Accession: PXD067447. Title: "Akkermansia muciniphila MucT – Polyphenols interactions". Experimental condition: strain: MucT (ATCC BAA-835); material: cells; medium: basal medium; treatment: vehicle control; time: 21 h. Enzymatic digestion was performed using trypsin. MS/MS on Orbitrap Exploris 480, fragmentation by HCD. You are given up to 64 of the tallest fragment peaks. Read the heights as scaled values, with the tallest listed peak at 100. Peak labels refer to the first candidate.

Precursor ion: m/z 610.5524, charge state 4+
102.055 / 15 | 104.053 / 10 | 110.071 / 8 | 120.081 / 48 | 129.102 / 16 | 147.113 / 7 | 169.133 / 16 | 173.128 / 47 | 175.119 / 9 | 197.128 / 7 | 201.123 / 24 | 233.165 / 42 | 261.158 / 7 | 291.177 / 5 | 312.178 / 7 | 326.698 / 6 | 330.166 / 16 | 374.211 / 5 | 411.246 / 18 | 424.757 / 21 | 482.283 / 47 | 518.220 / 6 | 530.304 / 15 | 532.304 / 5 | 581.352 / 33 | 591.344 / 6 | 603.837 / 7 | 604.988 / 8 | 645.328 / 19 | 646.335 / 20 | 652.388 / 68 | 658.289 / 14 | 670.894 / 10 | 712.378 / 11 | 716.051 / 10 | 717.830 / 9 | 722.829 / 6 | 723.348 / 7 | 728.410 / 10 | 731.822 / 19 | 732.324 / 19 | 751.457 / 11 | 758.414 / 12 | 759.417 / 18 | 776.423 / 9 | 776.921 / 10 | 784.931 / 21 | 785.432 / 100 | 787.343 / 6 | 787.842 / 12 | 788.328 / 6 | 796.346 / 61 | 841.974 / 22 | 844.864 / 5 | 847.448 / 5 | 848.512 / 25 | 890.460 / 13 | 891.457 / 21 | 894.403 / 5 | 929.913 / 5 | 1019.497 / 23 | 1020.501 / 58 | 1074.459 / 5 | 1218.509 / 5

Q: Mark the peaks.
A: 102.055 is imm. E; 104.053 is imm. M; 110.071 is imm. H; 120.081 is imm. F; 175.119 is y1+; 291.177 is y5++; 312.178 is y2+; 326.698 is y6++; 411.246 is y3+; 424.757 is y8++; 482.283 is y4+; 518.220 is internal PSGFE; 581.352 is y5+; 652.388 is y6+; 658.289 is b12++; 731.822 is b13++; 732.324 is b13++ M+1; 751.457 is y7+; 787.343 is b14-H2O++; 787.842 is b14-H2O++ M+1; 796.346 is b14++; 844.864 is b15++; 848.512 is y8+; 894.403 is b16++; 929.913 is b17++; 1074.459 is b9+

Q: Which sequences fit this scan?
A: MNKAFEEHSPSGFEPVAVAVHR
Confidence: 0.99
Likely interfering peptide: TVEMLDGVQAR (2+), giving 201.123 is b2+; 330.166 is b3+; 374.211 is y3+; 530.304 is y5+; 645.328 is y6+; 758.414 is y7+